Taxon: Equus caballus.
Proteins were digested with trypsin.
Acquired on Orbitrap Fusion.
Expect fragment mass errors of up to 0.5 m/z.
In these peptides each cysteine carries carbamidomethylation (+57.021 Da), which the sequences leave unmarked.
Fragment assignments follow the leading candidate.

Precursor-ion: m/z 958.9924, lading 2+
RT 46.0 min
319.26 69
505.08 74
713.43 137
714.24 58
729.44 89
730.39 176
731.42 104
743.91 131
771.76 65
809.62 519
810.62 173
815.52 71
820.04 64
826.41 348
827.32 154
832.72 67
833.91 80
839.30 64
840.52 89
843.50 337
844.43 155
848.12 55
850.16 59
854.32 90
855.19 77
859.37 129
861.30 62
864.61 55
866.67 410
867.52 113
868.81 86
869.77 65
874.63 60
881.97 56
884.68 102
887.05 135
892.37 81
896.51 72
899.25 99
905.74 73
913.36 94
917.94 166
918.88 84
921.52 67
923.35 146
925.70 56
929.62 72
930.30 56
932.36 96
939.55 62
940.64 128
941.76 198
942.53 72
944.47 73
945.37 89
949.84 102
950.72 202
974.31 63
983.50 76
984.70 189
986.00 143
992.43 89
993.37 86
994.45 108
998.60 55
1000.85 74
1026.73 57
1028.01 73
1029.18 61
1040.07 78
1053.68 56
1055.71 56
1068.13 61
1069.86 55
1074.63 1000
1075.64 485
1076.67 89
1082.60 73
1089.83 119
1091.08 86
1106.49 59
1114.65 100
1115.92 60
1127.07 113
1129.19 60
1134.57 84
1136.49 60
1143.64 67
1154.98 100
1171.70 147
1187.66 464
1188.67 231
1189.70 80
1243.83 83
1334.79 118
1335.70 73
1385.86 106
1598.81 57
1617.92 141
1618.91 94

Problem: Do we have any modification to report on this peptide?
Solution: No, nothing to report.

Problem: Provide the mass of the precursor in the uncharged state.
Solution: The value is 1915.970 Da, the product of (m/z − 1.00728) and 2.

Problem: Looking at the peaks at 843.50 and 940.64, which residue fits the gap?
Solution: For a gap of 97.14, the match is proline (P), with residue mass 97.05.

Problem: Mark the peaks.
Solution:
319.26	y3 +ATK
1074.63	y10
1187.66	y11 +L
1334.79	y12 +F
1617.92	y14 +PW
809.62	y14++
866.67	y15++ +N
730.39	b6
843.50	b7 +L
940.64	b8 +P
1598.81	b14
713.43	b6-NH3
826.41	b7-NH3
815.52	a7
714.24	b6-NH3 isotope
731.42	b6 isotope
827.32	b7-NH3 isotope
844.43	b7 isotope
1075.64	y10 isotope
1188.67	y11 isotope
1335.70	y12 isotope
1618.91	y14 isotope

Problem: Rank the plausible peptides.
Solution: GQNPWFLPDEITTVATK (99%)

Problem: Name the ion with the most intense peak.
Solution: For m/z 1074.63, the assignment is y10: the last 10 residues (PDEITTVATK), charge 1+.